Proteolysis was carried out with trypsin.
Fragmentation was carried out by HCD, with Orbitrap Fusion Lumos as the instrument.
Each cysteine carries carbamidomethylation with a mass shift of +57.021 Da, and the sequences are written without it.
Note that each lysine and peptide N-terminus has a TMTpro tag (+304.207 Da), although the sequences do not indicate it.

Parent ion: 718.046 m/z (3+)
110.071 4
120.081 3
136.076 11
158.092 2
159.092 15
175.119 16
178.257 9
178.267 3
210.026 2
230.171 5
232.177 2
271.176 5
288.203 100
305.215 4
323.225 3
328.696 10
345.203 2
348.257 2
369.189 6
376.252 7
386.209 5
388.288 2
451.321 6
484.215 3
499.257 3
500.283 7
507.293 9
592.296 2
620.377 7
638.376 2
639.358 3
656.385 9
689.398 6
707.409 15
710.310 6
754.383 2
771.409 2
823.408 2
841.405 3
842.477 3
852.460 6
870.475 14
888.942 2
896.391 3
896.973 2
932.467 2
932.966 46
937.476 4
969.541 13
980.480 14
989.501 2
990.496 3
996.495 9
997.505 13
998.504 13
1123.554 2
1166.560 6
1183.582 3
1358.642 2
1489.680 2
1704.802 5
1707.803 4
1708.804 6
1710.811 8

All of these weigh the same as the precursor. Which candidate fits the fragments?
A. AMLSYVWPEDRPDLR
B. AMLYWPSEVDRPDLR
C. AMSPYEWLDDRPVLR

The answer is A, AMLSYVWPEDRPDLR. Count of matched b and y ions: 20 for A, 16 for B and 9 for C.

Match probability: 0.99
Annotated peaks: 288.203 (y2) | 932.966 (b13 2+) | 175.119 (y1) | 159.092 (imm(W)) | 707.409 (b4) | 870.475 (b5) | 980.480 (y8-NH3) | 969.541 (b6) | 998.504 (y8 13C) | 997.505 (y8) | 136.076 (imm(Y)) | 328.696 (y5 2+) | 656.385 (y5) | 507.293 (b2) | 620.377 (b3) | 500.283 (y4) | 376.252 (b1) | 369.189 (internal DRP) | 689.398 (b4-H2O) | 852.460 (b5-H2O) | 1166.560 (y9-NH3) | 710.310 (internal PEDRPD) | 271.176 (y2-NH3) | 386.209 (y6 2+) | 305.215 (tag ion) | 639.358 (y5-NH3) | 499.257 (y8 2+) | 1183.582 (y9) | 484.215 (internal DRPD) | 842.477 (a5) | 158.092 (y1-NH3) | 592.296 (y9 2+) | 771.409 (y6) | 348.257 (a1) | 888.942 (y14 2+) | 989.501 (b14 2+) | 754.383 (y6-NH3) | 638.376 (y5-H2O)